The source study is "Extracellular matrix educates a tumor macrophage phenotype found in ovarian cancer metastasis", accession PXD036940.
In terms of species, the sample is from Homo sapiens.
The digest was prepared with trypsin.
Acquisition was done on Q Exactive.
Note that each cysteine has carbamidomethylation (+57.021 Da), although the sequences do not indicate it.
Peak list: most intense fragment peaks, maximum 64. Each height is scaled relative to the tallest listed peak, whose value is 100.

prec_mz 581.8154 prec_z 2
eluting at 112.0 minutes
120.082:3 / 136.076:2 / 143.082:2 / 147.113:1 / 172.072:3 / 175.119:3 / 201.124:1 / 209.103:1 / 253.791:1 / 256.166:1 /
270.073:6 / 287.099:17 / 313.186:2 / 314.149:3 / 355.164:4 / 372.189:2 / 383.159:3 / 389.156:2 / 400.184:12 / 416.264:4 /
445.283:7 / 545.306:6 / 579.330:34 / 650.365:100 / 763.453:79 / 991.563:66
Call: [Carbamyl]-QDLLAYLQR
Confidence: moderate
Close rivals: n/a
Precursor neutral mass: 1161.616 Da
Explained peaks:
y1: 175.119
y3: 416.264
y4: 579.330
y5: 650.365
y6: 763.453
y8: 991.563
b1: 172.072
b2: 287.099
b3: 400.184
b2-NH3: 270.073
b3-NH3: 383.159
a3: 372.189
immonium Y: 136.076